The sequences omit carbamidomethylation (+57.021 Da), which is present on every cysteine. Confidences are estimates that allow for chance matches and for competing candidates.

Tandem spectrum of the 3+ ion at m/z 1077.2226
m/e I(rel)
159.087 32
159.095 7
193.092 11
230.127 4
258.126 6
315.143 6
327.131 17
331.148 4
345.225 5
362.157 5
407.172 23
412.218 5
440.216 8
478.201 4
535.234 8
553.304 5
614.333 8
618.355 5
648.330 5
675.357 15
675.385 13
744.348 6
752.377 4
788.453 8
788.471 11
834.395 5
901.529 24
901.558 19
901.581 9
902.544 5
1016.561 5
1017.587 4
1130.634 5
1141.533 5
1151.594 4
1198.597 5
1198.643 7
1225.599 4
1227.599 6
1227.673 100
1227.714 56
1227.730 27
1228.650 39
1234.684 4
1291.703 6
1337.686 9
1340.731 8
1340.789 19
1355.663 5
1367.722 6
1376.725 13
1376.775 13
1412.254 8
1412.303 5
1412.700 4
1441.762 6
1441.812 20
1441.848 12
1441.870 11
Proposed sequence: GYWAGLDASAQTTSHELTIPNDLIGCIIGR
Probability: 90%
Not ruled out: none
PTMs: only the fixed ones
Formula: C141H221N39O46S
Calculated monoisotopic mass: 3228.5874 Da
Mass error: +18.1 ppm
Share of listed intensity explained: 38%
Backbone bonds with an ion: 12 of 29
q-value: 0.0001
Measured neutral mass: 3228.646 Da
Residues the ladder does not order: G1-W3, L6-A8, S9-L17, P20-N21, G25-I27, I28-R30
Annotation:
- 345.23: y3
- 675.36: y6
- 788.45: y7
- 901.53: y8
- 1016.56: y9
- 1227.67: y11
- 614.33: y11^2+
- 1340.73: y12
- 1441.76: y13
- 1198.60: y22^2+
- 1376.73: y26^2+
- 407.17: b3
- 478.20: b4
- 535.23: b5
- 1225.60: y23-17^2+
- 1367.72: y26-18^2+
- 327.13: PND internal
- 440.22: IPND internal

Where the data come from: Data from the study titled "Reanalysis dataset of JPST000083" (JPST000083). The sample was prepared from Homo sapiens. iPSC protein digest analysed without prefractionation on a two-meter monolithic silica C18 capillary column coupled to a TripleTOF 5600; data searched with ProteinPilot, X!Tandem and Comet against UniProt/Swiss-Prot human. Experimental condition: strain: 414C2 induced pluripotent stem cell line; material: cells. Digestion enzyme: trypsin. Mass spectrometer: TripleTOF 5600.